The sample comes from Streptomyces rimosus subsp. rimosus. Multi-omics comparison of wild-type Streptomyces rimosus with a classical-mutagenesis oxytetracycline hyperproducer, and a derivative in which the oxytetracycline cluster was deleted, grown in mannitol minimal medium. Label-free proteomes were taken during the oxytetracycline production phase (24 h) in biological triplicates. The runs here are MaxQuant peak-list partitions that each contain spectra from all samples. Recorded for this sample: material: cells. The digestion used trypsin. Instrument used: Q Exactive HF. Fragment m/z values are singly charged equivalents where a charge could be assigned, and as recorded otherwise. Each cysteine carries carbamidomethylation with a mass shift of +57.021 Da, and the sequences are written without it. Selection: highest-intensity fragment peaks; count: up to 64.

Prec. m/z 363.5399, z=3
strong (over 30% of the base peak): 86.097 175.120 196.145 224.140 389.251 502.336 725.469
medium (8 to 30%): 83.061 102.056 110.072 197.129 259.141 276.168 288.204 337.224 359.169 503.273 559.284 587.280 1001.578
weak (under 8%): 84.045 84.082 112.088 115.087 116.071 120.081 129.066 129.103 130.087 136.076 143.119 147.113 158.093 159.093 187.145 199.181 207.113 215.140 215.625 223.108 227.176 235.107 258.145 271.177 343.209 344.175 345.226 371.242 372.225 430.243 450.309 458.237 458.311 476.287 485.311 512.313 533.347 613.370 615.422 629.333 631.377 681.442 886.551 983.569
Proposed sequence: SDRVEITLR
How sure: 99%
Molecular formula: C45H81N15O16
Precursor mass error: -0.6 ppm
Matched intensity: 49%
Bond coverage: 8 of 8
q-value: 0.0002
Protein match: Ribosome hibernation promoting factor (lrtA, A0ABY3Z7I7)
Position in protein: 55-63
Organism: Streptomyces rimosus
Residues whose order the peaks leave open: none
Ions assigned:
84.045  imm E-H2O
86.097  imm L/I
102.056  imm E
112.088  imm R-NH3
158.093  y1-NH3
175.120  y1
187.145  internal IT-CO
197.129  internal IT-H2O
215.140  internal IT
271.177  y2-NH3
288.204  y2
359.169  b3
371.242  y3-H2O
372.225  y3-NH3
389.251  y3
430.243  a4
458.237  b4
485.311  y4-NH3
502.336  y4
559.284  a5
587.280  b5
613.370  y5-H2O
631.377  y5
886.551  y7
983.569  y8-H2O
1001.578  y8